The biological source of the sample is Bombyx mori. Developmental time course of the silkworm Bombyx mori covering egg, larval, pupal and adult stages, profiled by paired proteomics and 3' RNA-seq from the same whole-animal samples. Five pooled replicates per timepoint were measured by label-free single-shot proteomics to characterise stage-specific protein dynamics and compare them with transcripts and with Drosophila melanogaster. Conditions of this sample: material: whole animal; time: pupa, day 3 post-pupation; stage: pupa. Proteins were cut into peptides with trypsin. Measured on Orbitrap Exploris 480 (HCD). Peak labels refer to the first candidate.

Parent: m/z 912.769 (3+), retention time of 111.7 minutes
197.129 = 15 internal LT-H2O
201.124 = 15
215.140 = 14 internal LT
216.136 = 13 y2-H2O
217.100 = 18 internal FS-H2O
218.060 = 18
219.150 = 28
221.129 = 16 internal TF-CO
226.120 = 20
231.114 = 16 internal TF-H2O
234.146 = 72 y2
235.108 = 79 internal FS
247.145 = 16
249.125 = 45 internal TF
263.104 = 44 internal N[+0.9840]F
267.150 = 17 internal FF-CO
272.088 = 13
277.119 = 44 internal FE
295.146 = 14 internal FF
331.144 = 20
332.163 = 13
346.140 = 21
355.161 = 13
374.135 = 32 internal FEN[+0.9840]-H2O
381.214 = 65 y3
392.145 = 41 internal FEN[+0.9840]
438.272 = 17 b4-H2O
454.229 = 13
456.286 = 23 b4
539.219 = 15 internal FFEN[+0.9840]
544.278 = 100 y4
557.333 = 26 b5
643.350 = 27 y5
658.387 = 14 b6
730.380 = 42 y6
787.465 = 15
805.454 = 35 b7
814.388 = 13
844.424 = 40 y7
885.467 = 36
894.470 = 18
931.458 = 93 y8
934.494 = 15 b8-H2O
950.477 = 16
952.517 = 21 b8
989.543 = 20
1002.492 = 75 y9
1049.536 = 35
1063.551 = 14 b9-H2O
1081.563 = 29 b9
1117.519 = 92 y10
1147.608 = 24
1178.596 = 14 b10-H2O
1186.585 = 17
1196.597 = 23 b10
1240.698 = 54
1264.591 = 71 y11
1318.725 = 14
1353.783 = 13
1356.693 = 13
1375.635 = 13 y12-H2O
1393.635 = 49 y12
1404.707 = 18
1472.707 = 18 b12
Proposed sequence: VDKLTTFFEN[+0.9840]FEFDASNSVYFSK
Conf.: 50%
Other candidates: VDKLTTFFENFEFDASNSVYFSK picked at isotope +1, probability 50%